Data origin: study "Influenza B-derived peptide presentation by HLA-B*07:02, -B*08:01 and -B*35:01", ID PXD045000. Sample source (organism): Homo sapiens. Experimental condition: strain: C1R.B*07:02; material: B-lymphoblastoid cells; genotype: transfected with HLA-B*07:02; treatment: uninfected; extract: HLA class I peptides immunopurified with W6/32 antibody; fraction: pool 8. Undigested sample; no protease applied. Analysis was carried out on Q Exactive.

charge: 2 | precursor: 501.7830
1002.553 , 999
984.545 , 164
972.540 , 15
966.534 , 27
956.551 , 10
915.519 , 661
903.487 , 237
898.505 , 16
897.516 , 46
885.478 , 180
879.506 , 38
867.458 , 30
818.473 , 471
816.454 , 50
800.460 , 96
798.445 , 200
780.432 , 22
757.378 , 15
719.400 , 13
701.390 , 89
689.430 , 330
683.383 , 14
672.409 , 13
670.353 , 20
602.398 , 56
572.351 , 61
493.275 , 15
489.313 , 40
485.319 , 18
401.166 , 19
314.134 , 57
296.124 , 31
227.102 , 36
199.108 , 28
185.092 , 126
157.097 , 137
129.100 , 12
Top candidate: SPESLRSKV
Estimated probability: 0.99
Alternatives: none found
Theoretical neutral mass: 1001.5506 Da
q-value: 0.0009
Residues the ladder does not order: none
Assignments:
1002.553 , 999 = precursor
984.545 , 164 = n/a
972.540 , 15 = n/a
966.534 , 27 = n/a
956.551 , 10 = n/a
915.519 , 661 = y(8)
903.487 , 237 = n/a
898.505 , 16 = y(8)-NH3
897.516 , 46 = y(8)-H2O
885.478 , 180 = b(8)
879.506 , 38 = n/a
867.458 , 30 = n/a
818.473 , 471 = y(7)
816.454 , 50 = n/a
800.460 , 96 = y(7)-H2O
798.445 , 200 = n/a
780.432 , 22 = n/a
757.378 , 15 = b(7)
719.400 , 13 = n/a
701.390 , 89 = n/a
689.430 , 330 = y(6)
683.383 , 14 = n/a
672.409 , 13 = y(6)-NH3
670.353 , 20 = b(6)
602.398 , 56 = y(5)
572.351 , 61 = n/a
493.275 , 15 = n/a
489.313 , 40 = y(4)
485.319 , 18 = internal LRSK
401.166 , 19 = b(4)
314.134 , 57 = b(3)
296.124 , 31 = b(3)-H2O
227.102 , 36 = internal PE
199.108 , 28 = internal PE-CO
185.092 , 126 = b(2)
157.097 , 137 = a(2)
129.100 , 12 = n/a